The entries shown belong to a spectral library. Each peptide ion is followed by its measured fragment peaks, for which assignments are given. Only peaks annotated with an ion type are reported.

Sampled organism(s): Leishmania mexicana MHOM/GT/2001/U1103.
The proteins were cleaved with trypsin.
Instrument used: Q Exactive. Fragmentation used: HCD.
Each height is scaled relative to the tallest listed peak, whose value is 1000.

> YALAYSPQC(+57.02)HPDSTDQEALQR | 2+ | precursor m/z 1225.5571
207.112|106 a2
226.118|115 PQ internal
235.107|312 b2
256.166|54 ALA internal
270.102|52 C(+57.02)H-CO internal
298.097|53 C(+57.02)H internal
303.172|81 y2
322.140|45 AYS internal
348.191|269 b3
386.148|125 PQC(+57.02) internal
391.234|68 a4
419.228|103 b4
487.298|198 y4
523.206|112 PQC(+57.02)H internal
744.401|433 y6
859.431|73 y7
891.400|117 y15++
934.906|51 y16++
1047.509|419 y9
1145.500|29 y10-NH3
1162.530|93 y10
1191.524|66 b10
1259.586|1000 y11
1396.648|220 y12
1556.675|137 y13
1781.794|342 y15
1868.816|154 y16
2031.868|77 y17
2102.916|51 y18
Probability correct: 0.99

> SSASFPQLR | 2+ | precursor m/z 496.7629
226.118|206 PQ internal
228.098|204 b3-H2O
246.108|56 b3
257.161|50 y4++
271.177|37 y2-NH3
288.203|56 y2
315.129|82 b4-H2O
339.202|86 PQL internal
416.260|67 y3
513.314|1000 y4
643.354|42 y5-NH3
660.383|276 y5
747.415|522 y6
800.436|33 y7-H2O
818.452|344 y7
905.477|37 y8
Probability correct: 0.99

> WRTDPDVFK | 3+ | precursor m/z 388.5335
185.092|114 DP-CO internal
187.108|132 DV-CO internal
213.087|648 DP internal
215.102|83 DV internal
271.621|247 b4-NH3++
276.172|149 y2-H2O
294.181|752 y2
312.155|283 PDV internal
326.161|293 b2-NH3
343.190|165 b2
373.183|648 RTD internal
393.250|198 y3
508.276|267 y4
541.253|82 b4-H2O
542.236|236 b4-NH3
559.262|1000 b4
605.328|195 y5
754.313|156 b6-NH3
771.342|214 b6
Probability correct: 0.99

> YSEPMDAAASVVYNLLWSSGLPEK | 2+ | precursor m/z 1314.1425
199.108|117 EP-CO internal
201.106|153 PM-CO internal
227.102|223 EP internal
229.100|102 PM internal
233.091|122 b2-H2O
258.145|104 y2-H2O
276.155|92 y2
341.219|53 NLL internal
344.127|791 PMD internal
362.134|91 b3-H2O
373.208|1000 y3
377.181|51 VYN internal
391.196|49 YNL internal
415.164|325 PMDA internal
486.201|235 PMDAA internal
486.292|44 y4
543.313|115 y5
557.236|170 PMDAAA internal
630.343|193 y6
717.372|339 y7
903.452|338 y8
1016.540|174 y9
1129.623|48 y10
1406.733|130 y12
1505.804|169 y13
1691.904|132 y15
Probability correct: 0.98